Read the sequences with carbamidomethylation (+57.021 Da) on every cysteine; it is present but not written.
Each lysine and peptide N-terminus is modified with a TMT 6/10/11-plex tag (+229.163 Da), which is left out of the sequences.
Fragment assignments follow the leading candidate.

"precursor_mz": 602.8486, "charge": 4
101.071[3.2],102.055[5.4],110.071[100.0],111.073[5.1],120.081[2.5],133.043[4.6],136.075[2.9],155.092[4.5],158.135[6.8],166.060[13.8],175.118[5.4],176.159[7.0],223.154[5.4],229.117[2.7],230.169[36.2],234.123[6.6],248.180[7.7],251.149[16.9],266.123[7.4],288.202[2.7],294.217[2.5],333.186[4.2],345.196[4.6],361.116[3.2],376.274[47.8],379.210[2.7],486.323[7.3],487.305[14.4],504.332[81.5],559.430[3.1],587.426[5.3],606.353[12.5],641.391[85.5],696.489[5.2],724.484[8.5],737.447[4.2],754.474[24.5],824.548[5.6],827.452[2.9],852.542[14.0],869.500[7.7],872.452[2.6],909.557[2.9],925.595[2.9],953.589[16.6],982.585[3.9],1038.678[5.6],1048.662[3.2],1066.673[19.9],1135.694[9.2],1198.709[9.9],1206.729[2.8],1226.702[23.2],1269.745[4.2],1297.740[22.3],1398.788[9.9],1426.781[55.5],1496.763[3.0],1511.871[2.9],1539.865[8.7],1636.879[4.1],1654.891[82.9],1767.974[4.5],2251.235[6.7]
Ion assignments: 376.274 -> y1 | 504.332 -> y2 | 641.391 -> y3 | 754.474 -> y4 | 869.500 -> y5 | 982.585 -> y6 | 587.426 -> b1 | 294.217 -> b1++ | 724.484 -> b2 | 852.542 -> b3 | 953.589 -> b4 | 1066.673 -> b5 | 1226.702 -> b6 | 1297.740 -> b7 | 1426.781 -> b8 | 1539.865 -> b9 | 1654.891 -> b10 | 1767.974 -> b11 | 486.323 -> y2-H2O | 487.305 -> y2-NH3 | 737.447 -> y4-NH3 | 1048.662 -> b5-H2O | 1636.879 -> b10-H2O | 559.430 -> a1 | 696.489 -> a2 | 824.548 -> a3 | 925.595 -> a4 | 1038.678 -> a5 | 1198.709 -> a6 | 1269.745 -> a7 | 1398.788 -> a8 | 1511.871 -> a9 | 223.154 -> IH-CO internal | 229.117 -> ID internal | 251.149 -> IH internal | 266.123 -> HQ internal | 361.116 -> CAE internal | 379.210 -> IHQ internal | 101.071 -> imm(Q) | 102.055 -> imm(E) | 110.071 -> imm(H) | 133.043 -> imm(C(cam)) | 230.169 -> tag ion | 111.073 -> imm(H) isotope
Peptide candidates:
1. KHQTLCAEIDIHQK [firm, 99%]
Mods: only the fixed ones | Cleavages seen: 13 of 13 | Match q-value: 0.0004 | Measured neutral mass: 2407.365 Da

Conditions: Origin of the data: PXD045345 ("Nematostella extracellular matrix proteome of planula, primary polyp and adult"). The sample is from Nematostella vectensis. The sample: material: decellularized mesoglea (extracellular matrix). Protease for the digest: trypsin. The data come from Q Exactive.